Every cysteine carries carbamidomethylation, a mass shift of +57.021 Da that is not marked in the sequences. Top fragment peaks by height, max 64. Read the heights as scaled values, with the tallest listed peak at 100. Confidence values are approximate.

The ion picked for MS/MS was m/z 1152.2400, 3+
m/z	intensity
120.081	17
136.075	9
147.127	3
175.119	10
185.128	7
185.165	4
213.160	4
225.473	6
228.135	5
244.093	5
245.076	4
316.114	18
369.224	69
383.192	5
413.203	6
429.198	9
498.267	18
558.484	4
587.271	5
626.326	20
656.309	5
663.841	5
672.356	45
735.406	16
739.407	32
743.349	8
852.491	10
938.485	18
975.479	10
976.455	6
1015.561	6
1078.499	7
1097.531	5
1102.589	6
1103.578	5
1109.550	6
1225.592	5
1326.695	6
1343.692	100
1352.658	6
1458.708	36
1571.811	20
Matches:
  EDAITQQNTIQNEAVNLLDPGSSYLLQEPPR selected as M+1 (confidence 0.55)
  EDAITQQNTIQNEAVN(deam)LLDPGSSYLLQEPPR (confidence 0.10)
  EDAITQQN(deam)TIQNEAVNLLDPGSSYLLQEPPR (confidence 0.05)
  EDAITQQNTIQN(deam)EAVNLLDPGSSYLLQEPPR (confidence 0.05)
  other (confidence 0.25)
Observed mass: 3453.698 Da (M+1 peak)
Interpreted peaks (top candidate): 175.119 y1+, 369.224 y3+, 498.267 y4+, 626.326 y5+, 739.407 y6+, 852.491 y7+, 1015.561 y8+, 1102.589 y9+, 1343.692 y12+, 672.356 y12++, 1571.811 y14+, 245.076 b2+, 316.114 b3+, 429.198 b4+, 663.841 y12-NH3++, 185.128 int(AI), 228.135 int(NL), 244.093 int(NE), 383.192 int(LDPG), 136.075 Imm-Y

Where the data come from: The sample was sourced from Homo sapiens. Conditions of this sample: material: cells. Enzyme: trypsin. The fragmentation method was HCD.